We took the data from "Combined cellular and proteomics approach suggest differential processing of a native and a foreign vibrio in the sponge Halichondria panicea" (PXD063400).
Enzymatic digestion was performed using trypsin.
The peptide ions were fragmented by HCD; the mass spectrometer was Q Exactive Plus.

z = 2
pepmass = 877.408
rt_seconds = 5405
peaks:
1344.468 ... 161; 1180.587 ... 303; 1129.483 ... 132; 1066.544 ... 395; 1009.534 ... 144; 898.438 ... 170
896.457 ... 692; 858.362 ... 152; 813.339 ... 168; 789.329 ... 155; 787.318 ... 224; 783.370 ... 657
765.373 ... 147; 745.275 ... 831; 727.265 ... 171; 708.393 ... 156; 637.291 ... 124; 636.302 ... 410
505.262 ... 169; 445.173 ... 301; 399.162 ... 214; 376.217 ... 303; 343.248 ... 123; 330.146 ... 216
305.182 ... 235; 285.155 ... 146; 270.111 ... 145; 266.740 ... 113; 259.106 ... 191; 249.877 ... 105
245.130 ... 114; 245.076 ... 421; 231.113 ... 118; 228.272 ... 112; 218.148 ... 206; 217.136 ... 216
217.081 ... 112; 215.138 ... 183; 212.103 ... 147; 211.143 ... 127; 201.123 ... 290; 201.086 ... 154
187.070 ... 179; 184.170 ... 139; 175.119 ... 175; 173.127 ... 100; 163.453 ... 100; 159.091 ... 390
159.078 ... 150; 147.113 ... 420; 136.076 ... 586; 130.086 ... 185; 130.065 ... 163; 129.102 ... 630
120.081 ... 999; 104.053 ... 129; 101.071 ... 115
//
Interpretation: [Gln->pyro-Glu]-QFADENGLLFMEASAK 99%
Modified residues: cyclisation to pyroglutamate on the N-terminus
Chemical formula: C78H116N18O26S
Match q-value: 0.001
Measured neutral mass: 1752.801 Da
Residues the ladder does not order: Q1-F2
Marked peaks:
120.081 imm. F
745.275 b7
896.457 y8
783.370 y7
129.102 y1-H2O
245.076 internal DE
147.113 y1
636.302 y6
1066.544 y10
1180.587 y11
376.217 y4
445.173 b4
201.123 y2-NH3
305.182 y3
330.146 b3
218.148 y2
259.106 b2
130.086 y1-NH3
187.070 internal AD
727.265 b7-H2O
505.262 y5
201.086 internal EA
858.362 b8
159.078 internal AS
765.373 y7-H2O
285.155 internal NGL
1009.534 y9
104.053 imm. M
231.113 a2
101.071 imm. Q
217.081 internal DE-CO